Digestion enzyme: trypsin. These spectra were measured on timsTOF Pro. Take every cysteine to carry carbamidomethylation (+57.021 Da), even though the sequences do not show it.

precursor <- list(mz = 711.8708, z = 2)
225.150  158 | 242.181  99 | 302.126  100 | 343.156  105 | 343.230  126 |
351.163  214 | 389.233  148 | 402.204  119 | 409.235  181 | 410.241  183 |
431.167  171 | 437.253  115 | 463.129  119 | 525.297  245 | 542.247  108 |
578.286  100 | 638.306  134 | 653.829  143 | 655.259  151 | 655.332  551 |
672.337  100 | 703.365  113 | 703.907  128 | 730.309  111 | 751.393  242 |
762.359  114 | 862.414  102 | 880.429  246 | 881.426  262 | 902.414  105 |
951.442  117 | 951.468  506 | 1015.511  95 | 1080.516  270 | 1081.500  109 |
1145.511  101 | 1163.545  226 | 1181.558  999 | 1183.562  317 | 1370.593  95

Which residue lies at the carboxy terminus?
Lysine, written K.

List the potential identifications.
LKTEAELNDYVK
Probability correct: 0.99

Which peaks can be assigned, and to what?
{"y10+": 1181.558, "y11++": 655.332, "y8+": 951.468, "y9+": 1080.516, "y7+ iso1": 881.426, "y7+": 880.429, "b5-H2O+": 525.297, "y6+": 751.393, "y10-H2O+": 1163.545, "y3+": 409.235, "y5+": 638.306, "b3+": 343.230, "precursor-NH3++": 703.365, "int(LND)": 343.156, "y7-H2O+": 862.414, "b6+": 672.337, "b2+": 242.181}

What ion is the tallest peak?
The annotation at m/z 1181.558 is y10+, which stands for the last 10 residues (TEAELNDYVK), charge 1+.